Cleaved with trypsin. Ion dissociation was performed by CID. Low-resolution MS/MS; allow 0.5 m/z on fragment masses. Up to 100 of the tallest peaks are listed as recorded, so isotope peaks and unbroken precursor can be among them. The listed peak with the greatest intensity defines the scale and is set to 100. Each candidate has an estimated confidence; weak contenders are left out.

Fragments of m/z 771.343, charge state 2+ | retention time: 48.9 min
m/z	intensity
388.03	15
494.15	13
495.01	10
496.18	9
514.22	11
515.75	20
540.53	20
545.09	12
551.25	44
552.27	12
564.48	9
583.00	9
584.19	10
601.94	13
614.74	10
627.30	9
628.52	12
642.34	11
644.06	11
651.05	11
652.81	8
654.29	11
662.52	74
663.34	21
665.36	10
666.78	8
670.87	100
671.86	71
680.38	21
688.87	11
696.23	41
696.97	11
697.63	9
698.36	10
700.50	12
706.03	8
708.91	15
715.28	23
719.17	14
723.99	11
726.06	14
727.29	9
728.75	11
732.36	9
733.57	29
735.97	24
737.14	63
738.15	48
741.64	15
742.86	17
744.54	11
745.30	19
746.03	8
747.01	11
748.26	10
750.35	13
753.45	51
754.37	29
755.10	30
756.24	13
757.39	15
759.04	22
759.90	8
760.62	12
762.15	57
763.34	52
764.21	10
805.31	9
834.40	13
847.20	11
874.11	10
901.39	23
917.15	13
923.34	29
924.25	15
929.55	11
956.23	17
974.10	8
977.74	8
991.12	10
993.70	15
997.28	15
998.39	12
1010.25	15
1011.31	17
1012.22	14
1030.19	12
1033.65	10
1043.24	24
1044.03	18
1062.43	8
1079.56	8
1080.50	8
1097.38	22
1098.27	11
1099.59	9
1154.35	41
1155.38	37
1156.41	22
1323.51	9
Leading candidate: NSWGSSWGEGGYVR, probability 99%
Chemical formula: C68H92N20O22
Calculated monoisotopic mass: 1540.6695 Da
Matched intensity: 27%
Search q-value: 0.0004
Observed mass: 1540.671 Da
Explained peaks: b3 388.03; y4 494.15; b5-H2O 514.22; y5 551.25; y5 iso1 552.27; y12++ 670.87; y6 680.38; y7 737.14; precursor-H2O++ 762.15; b7 805.31; y8 923.34; y8 iso1 924.25; y9 1010.25; y10 1097.38; y10 iso1 1098.27; y11 1154.35; y11 iso1 1155.38